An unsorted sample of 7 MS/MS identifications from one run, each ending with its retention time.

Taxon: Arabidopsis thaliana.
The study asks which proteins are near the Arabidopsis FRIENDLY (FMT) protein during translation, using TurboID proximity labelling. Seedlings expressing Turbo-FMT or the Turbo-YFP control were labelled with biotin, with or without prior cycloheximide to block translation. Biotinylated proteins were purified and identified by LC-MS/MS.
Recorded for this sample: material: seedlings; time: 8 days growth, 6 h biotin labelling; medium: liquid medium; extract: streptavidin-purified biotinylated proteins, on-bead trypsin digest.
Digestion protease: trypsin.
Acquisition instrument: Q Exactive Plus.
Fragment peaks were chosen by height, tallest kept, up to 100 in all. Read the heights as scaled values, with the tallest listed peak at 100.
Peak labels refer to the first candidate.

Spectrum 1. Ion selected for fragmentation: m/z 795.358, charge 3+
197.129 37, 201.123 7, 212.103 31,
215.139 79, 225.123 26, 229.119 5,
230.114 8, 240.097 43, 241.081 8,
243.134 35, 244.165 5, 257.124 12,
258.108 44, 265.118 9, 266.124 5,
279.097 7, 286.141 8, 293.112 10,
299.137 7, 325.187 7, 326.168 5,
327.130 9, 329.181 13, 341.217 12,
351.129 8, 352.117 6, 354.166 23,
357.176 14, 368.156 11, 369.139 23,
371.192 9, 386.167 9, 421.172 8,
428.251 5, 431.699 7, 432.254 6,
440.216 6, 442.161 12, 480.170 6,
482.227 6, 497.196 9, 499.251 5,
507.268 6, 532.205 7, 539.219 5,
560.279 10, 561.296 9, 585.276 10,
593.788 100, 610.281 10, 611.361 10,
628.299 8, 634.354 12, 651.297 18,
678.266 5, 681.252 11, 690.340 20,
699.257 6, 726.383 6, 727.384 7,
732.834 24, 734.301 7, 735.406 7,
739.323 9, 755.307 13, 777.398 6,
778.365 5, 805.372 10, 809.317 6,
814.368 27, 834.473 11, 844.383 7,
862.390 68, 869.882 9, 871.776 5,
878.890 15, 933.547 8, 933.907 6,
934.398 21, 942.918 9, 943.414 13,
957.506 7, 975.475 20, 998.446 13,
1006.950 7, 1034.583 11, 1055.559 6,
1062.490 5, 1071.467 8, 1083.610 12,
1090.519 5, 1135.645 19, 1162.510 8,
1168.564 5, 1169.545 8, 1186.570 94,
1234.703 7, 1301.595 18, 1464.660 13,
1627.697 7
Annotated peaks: y3 +REK 432.254 | y4 +E 561.296 | y5 +E 690.340 | y6 +D 805.372 | y7 +G 862.390 | y7++ 431.699 | y8 +I 975.475 | y10 +PN 1186.570 | y10++ 593.788 | y11 +D 1301.595 | y11++ 651.297 | y12 +Y 1464.660 | y12++ 732.834 | y13++ +Y 814.368 | y14++ +E 878.890 | y15++ +Q 942.918 | y16++ +Q 1006.950 | y17++ +E 1071.467 | b2 +EL 243.134 | b5 +EQQ 628.299 | y7-H2O 844.383 | y10-H2O 1168.564 | y10-NH3 1169.545 | y10-NH3++ 585.276 | y14-H2O++ 869.882 | y15-H2O++ 933.907 | y15-NH3++ 934.398 | b2-H2O 225.123 | b3-H2O 354.166 | b4-H2O 482.227 | b5-H2O 610.281 | b6-H2O 739.323 | a2 215.139 | int(PN) 212.103 | int(EQ-CO) 230.114 | int(EQ-H2O) 240.097 | int(QQ) 257.124 | int(EQ) 258.108 | int(EY-CO) 265.118 | int(YD) 279.097 | int(IGD) 286.141 | int(EY) 293.112 | int(PNI) 325.187 | int(DPN) 327.130 | int(EQQ-H2O) 368.156 | int(LEQ) 371.192 | int(EQQ) 386.167 | int(QEY) 421.172 | int(DPNI) 440.216 | int(YYD) 442.161 | int(LEQQ) 499.251 | y15++ 13C 943.414
What it could be:
1. ELEQQEYYDPNIGDEEREK, 99%
Retention time: 82.8 min

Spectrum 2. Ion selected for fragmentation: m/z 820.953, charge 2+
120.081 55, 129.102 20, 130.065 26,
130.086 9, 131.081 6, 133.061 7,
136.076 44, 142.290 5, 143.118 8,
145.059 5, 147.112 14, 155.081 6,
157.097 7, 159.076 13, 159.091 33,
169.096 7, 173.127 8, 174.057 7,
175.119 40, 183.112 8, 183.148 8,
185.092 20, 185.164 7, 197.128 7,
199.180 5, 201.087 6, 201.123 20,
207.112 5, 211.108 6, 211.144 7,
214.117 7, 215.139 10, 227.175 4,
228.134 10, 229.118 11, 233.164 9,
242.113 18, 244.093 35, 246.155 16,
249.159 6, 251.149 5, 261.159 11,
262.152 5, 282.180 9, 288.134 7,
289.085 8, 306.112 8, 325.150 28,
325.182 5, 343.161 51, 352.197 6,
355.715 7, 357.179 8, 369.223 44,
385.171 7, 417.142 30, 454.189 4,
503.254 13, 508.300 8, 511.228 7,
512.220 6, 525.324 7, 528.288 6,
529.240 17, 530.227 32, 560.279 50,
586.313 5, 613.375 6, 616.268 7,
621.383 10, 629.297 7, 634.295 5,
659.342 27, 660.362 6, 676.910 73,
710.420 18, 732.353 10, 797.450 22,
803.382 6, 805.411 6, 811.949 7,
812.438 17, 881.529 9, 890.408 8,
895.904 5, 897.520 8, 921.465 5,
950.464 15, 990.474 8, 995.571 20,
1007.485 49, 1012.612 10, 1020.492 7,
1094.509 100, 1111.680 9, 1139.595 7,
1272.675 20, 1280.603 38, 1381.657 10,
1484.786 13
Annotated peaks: y1 +R 175.119 | y3 +PP 369.223 | y4 +R 525.324 | y8 1012.612 | y9 +V 1111.680 | y11++ +QL 676.910 | b1 +[+42.0106]-M 174.057 | b2 +D 289.085 | b3 +Q 417.142 | b4 +L 530.227 | b5 +V 629.297 | b7 +NF 890.408 | b10 +IIR 1272.675 | y3-NH3 352.197 | y4-NH3 508.300 | y5-NH3 621.383 | y7-NH3 881.529 | y8-NH3 995.571 | b4-H2O 512.220 | p-H2O++ 811.949 | p-NH3++ 812.438 | int(DQL) 357.179 | imm. F 120.081
What it could be:
1. [+42.0106]-MDQLVNFIIRPPR, 99%
Retention time: 139.2 min

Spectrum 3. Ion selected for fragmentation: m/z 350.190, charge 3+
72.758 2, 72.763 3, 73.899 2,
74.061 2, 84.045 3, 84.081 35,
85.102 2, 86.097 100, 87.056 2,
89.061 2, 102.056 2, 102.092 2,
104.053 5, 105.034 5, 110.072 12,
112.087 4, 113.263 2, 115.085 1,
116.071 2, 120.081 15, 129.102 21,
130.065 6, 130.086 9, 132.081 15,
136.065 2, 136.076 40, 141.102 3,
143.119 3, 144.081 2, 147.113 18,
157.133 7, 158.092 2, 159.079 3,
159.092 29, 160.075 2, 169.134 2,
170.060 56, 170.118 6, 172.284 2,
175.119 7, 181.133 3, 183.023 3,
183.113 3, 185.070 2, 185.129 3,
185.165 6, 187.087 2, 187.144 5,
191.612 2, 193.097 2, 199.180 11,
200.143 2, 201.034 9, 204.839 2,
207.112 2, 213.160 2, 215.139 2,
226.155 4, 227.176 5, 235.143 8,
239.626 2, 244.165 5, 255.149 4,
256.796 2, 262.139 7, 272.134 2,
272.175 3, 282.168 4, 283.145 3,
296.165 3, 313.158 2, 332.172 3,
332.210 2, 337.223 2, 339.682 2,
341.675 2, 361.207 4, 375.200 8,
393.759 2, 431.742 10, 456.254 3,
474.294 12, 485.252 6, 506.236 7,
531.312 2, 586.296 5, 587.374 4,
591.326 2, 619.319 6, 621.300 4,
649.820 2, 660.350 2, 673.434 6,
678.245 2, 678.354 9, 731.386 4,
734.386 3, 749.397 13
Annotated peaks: y1 +K 147.113 | y1++ 74.061 | y2 +P 244.165 | y4++ +RY 282.168 | y5 +D 678.354 | y5++ 339.682 | y6 +A 749.397 | y6++ 375.200 | y7++ +L 431.742 | y1-H2O 129.102 | y1-NH3 130.086 | y2-H2O 226.155 | y5-H2O 660.350 | y6-H2O 731.386 | b5-NH3++ 313.158 | a2 272.175 | int(LADR) 456.254 | int(ADRY) 506.236 | imm. K-NH3 84.081 | imm. L/I 86.097 | imm. R-NH3 112.087 | imm. Y 136.076 | imm. W 159.092
What it could be:
1. WLADRYPK, 99%
Retention time: 63.9 min

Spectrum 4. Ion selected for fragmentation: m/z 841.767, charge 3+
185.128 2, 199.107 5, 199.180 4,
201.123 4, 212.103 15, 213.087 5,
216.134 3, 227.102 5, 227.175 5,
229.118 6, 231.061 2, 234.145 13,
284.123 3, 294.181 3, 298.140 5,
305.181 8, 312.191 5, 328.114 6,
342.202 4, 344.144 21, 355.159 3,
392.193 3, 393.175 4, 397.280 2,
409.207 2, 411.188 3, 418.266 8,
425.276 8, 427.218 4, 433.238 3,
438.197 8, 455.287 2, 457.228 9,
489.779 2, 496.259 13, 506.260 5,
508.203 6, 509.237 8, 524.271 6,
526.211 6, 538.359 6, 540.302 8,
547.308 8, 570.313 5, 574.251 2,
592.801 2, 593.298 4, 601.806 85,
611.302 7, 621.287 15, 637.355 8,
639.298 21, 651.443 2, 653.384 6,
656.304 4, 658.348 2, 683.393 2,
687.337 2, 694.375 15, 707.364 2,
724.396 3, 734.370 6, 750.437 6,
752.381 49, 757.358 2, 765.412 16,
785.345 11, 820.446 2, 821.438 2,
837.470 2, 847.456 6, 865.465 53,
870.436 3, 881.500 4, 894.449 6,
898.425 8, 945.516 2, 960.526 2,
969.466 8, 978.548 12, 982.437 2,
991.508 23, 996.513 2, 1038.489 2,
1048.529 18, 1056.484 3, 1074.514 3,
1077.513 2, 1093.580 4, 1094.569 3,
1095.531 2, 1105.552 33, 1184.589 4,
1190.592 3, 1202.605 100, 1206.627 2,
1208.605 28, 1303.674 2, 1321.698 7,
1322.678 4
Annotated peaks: y2 +SK 234.145 | y3 +A 305.181 | y4 +L 418.266 | y5 +E 547.308 | y6 +F 694.375 | y7 +A 765.412 | y8 +E 894.449 | y9 +P 991.508 | y9++ 496.259 | y10 +G 1048.529 | y11 +G 1105.552 | y12 +P 1202.605 | y12++ 601.806 | y13++ +L 658.348 | b2 +DP 213.087 | b3 +D 328.114 | b5 +PT 526.211 | b6 +I 639.298 | b7 +L 752.381 | b8 +I 865.465 | b9 +L 978.548 | b10 +D 1093.580 | b11 +D 1208.605 | b12 +L 1321.698 | y2-H2O 216.134 | y4-NH3++ 201.123 | y12-H2O 1184.589 | y12-H2O++ 592.801 | y12-NH3++ 593.298 | b5-H2O 508.203 | b6-H2O 621.287 | b7-H2O 734.370 | b8-H2O 847.456 | b11-H2O 1190.592 | b12-H2O 1303.674 | a6 611.302 | a8 837.470 | int(LA) 185.128 | int(PT) 199.107 | int(IL-CO) 199.180 | int(PGG) 212.103 | int(PE) 227.102 | int(IL) 227.175 | int(LD) 229.118 | int(DD) 231.061 | int(GPE) 284.123 | int(PTI-H2O) 294.181 | int(PEA) 298.140 | int(PTI) 312.191 | int(ILD) 342.202 | int(LDD) 344.144 | int(GPEA) 355.159 | int(PDPT) 411.188 | int(PTIL) 425.276 | int(DPTI) 427.218 | int(PGGPE) 438.197 | int(LILD) 455.287 | int(ILDD) 457.228 | int(PGGPEA) 509.237 | int(PDPTI) 524.271 | int(PTILI) 538.359 | int(PEAFE) 574.251 | int(PDPTIL) 637.355 | int(PTILIL) 651.443 | int(PEAFEL) 687.337
What it could be:
1. DPDPTILILDDLPGGPEAFELASK, 99%
Retention time: 141.1 min

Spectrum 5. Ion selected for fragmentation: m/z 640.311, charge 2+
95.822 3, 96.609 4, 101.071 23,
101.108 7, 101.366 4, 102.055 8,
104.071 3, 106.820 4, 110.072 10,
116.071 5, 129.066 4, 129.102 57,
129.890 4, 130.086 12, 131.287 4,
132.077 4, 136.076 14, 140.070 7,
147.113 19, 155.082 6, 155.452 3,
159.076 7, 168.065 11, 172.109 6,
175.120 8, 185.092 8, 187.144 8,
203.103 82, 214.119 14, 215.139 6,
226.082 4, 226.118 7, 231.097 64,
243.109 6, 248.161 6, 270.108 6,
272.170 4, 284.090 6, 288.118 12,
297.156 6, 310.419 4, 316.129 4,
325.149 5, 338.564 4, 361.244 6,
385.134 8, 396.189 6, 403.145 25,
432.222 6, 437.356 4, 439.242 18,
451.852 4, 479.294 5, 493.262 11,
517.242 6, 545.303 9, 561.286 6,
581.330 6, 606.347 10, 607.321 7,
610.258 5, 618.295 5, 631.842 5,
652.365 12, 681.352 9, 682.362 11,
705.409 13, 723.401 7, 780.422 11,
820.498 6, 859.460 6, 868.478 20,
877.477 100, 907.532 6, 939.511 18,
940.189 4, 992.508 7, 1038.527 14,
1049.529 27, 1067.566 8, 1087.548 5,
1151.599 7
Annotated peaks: y1 +K 147.113 | y3 +TI 361.244 | y5 +GY 581.330 | y6 +A 652.365 | y7 +A 723.401 | y8 +G 780.422 | y9 +P 877.477 | y9++ 439.242 | y10 +D 992.508 | y11 +G 1049.529 | b2 +TE 231.097 | b3 +G 288.118 | b4 +D 403.145 | y1-H2O 129.102 | y1-NH3 130.086 | y9-H2O 859.460 | b3-H2O 270.108 | b4-H2O 385.134 | a2 203.103 | int(GA-CO) 101.071 | int(GA) 129.066 | int(PG) 155.082 | int(TI-CO) 187.144 | int(TI) 215.139 | int(PGA) 226.118 | int(PGAA) 297.156 | int(PGAAGY) 517.242 | imm. K 101.108 | imm. E 102.055 | imm. Y 136.076
What it could be:
1. TEGDPGAAGYTIK, 99%
Likely co-fragmented peptide: VNQAYVIGTSTK (2+, m/z 640.85): b2 214.119 | y2 248.161 | y5 493.262 | y6 606.347 | y7 705.409 | y8 868.478 | y9 939.511 | y10 1067.566
Retention time: 60.7 min

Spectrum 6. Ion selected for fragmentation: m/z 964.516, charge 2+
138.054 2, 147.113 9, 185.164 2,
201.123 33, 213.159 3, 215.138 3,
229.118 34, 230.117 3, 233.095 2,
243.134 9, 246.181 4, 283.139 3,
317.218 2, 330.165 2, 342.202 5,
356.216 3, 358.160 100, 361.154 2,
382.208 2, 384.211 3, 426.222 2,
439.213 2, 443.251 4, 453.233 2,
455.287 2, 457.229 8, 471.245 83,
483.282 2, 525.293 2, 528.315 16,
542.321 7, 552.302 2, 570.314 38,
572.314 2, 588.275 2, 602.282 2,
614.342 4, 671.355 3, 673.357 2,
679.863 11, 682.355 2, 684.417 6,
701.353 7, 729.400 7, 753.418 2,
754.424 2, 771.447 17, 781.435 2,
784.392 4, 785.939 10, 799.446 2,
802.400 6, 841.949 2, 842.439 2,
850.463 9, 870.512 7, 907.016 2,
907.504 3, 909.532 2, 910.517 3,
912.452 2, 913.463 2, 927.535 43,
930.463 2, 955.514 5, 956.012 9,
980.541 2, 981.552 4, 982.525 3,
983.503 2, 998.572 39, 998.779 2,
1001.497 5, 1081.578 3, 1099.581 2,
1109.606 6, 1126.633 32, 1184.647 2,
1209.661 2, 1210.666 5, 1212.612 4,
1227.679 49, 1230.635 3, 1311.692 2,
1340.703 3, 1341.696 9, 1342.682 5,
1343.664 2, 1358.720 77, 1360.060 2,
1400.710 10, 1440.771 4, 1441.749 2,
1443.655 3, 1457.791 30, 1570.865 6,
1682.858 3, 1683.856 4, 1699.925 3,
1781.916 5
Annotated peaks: y1 +K 147.113 | y2 +V 246.181 | y3 +A 317.218 | y5 +PN 528.315 | y6 +R 684.417 | y7 +S 771.447 | y8 +V 870.512 | y9 +G 927.535 | y10 +A 998.572 | y11 +Q 1126.633 | y12 +T 1227.679 | y12++ 614.342 | y13 +M 1358.720 | y13++ 679.863 | y14 +V 1457.791 | y14++ 729.400 | y15 +L 1570.865 | y15++ 785.939 | y16 +E 1699.925 | y16++ 850.463 | b2 +DI 229.118 | b3 +E 358.160 | b4 +L 471.245 | b5 +V 570.314 | b6 +M 701.353 | b7 +T 802.400 | b8 +Q 930.463 | b9 +A 1001.497 | b13 1400.710 | b16 +PNA 1682.858 | b17 +V 1781.916 | y7-NH3 754.424 | y9-H2O 909.532 | y9-NH3 910.517 | y10-NH3 981.552 | y11-NH3 1109.606 | y12-H2O 1209.661 | y13-H2O 1340.703 | y13-NH3 1341.696 | y13-NH3++ 671.355 | y14-NH3 1440.771 | y16-NH3++ 841.949 | b4-H2O 453.233 | b5-H2O 552.302 | b7-H2O 784.392 | b8-H2O 912.452 | a2 201.123 | a3 330.165 | a4 443.251 | a5 542.321 | a6 673.357 | p-H2O++ 955.514 | p-NH3++ 956.012 | int(LV-CO) 185.164 | int(LV) 213.159 | int(IE-CO) 215.138 | int(MT) 233.095 | int(IE) 243.134 | int(PNA) 283.139 | int(ELV) 342.202 | int(IEL) 356.216 | int(MTQ) 361.154 | int(PNAV) 382.208 | int(IELV) 455.287 | b8-H2O 13C 913.463 | b16 13C 1683.856
What it could be:
1. DIELVMTQAGVSRPNAVK, 99%
Retention time: 97.1 min

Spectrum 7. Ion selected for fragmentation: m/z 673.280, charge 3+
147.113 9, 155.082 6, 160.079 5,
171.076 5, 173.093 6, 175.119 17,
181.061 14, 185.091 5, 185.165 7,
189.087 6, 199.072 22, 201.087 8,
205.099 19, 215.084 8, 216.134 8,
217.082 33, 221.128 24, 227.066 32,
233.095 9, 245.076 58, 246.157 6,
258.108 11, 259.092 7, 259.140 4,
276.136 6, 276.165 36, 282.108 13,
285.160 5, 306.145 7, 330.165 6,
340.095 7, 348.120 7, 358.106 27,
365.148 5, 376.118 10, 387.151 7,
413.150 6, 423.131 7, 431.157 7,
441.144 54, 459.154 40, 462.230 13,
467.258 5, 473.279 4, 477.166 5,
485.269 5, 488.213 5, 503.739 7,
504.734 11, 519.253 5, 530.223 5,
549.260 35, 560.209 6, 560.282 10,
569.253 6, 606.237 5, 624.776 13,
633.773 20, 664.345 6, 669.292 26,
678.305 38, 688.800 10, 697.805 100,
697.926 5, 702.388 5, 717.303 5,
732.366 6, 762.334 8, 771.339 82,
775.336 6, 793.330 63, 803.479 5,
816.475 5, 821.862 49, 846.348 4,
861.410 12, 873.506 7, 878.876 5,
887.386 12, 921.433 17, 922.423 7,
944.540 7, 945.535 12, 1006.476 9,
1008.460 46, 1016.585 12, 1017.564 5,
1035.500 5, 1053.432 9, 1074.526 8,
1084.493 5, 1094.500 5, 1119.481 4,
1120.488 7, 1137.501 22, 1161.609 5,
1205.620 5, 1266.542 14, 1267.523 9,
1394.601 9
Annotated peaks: y1 +R 175.119 | y2 +T 276.165 | y4 +GE 462.230 | y5 +S 549.260 | y6 +E 678.305 | y7 +D 793.330 | y8 +K 921.433 | y9 +S 1008.460 | y9++ 504.734 | y10 +E 1137.501 | y10++ 569.253 | y11 +E 1266.542 | y11++ 633.773 | y12++ +A 669.292 | y13 +G 1394.601 | y13++ 697.805 | y14++ +F 771.339 | y15++ +T 821.862 | y16++ +M 887.386 | b2 +ED 245.076 | b3 +M 376.118 | b4 +T 477.166 | y2-NH3 259.140 | y10-H2O 1119.481 | y11-H2O++ 624.776 | y13-H2O++ 688.800 | y14-H2O++ 762.334 | y16-NH3++ 878.876 | b2-H2O 227.066 | b3-H2O 358.106 | b4-H2O 459.154 | a2 217.082 | a3 348.120 | int(AE-CO) 173.093 | int(AE) 201.087 | int(FG) 205.099 | int(MT-H2O) 215.084 | int(SK) 216.134 | int(MT) 233.095 | int(GAE) 258.108 | int(EE) 259.092 | int(FGA) 276.136 | int(TFG) 306.145 | int(GAEE) 387.151
What it could be:
1. EDMTFGAEESKDESGETR, 99%
Retention time: 64.3 min